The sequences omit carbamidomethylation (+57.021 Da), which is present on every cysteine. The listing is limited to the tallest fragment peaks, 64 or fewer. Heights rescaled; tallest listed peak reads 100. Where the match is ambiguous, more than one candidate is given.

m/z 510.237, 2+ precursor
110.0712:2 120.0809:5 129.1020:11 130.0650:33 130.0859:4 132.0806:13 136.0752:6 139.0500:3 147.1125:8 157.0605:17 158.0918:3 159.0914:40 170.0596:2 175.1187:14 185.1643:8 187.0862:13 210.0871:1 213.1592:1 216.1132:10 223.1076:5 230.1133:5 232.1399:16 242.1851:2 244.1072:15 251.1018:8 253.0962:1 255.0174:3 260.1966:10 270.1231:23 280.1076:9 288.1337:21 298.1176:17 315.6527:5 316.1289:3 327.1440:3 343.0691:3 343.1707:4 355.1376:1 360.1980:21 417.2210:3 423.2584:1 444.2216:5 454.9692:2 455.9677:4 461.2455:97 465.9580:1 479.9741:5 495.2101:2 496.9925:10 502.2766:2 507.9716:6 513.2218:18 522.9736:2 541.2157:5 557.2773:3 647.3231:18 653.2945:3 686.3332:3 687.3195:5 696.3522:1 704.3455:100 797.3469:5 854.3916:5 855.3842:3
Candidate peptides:
  Q[+0.9840]WGWTQGR	secure
Modified residues: deamidation on Q1; Chemical formula: C46H62N14O13; Intensity explained: 61%; Cleavages seen: 6 of 7; Source protein: Large ribosomal subunit protein uL22 (RPL17, P18621); Observed mass: 1018.459 Da
Fragment assignments:
110.0712 2 none
120.0809 5 none
129.1020 11 none
130.0650 33 none
130.0859 4 none
132.0806 13 none
136.0752 6 none
139.0500 3 none
147.1125 8 none
157.0605 17 none
158.0918 3 y1-NH3
159.0914 40 imm W
170.0596 2 none
175.1187 14 y1
185.1643 8 none
187.0862 13 none
210.0871 1 none
213.1592 1 none
216.1132 10 internal WG-CO
223.1076 5 none
230.1133 5 internal TQ
232.1399 16 y2
242.1851 2 none
244.1072 15 internal WG
251.1018 8 none
253.0962 1 none
255.0174 3 none
260.1966 10 none
270.1231 23 none
280.1076 9 none
288.1337 21 a2
298.1176 17 b2-H2O
315.6527 5 y5-NH3 2+
316.1289 3 b2
327.1440 3 none
343.0691 3 none
343.1707 4 y3-NH3
355.1376 1 b3-H2O
360.1980 21 y3
417.2210 3 none
423.2584 1 none
444.2216 5 y4-NH3
454.9692 2 none
455.9677 4 none
461.2455 97 y4
465.9580 1 none
479.9741 5 none
495.2101 2 none
496.9925 10 none
502.2766 2 none
507.9716 6 none
513.2218 18 none
522.9736 2 none
541.2157 5 b4-H2O
557.2773 3 none
647.3231 18 y5
653.2945 3 none
686.3332 3 y6-H2O
687.3195 5 y6-NH3
696.3522 1 none
704.3455 100 y6
797.3469 5 none
854.3916 5 none
855.3842 3 none

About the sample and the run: organism=Homo sapiens. Protease: trypsin. Fragmented using HCD.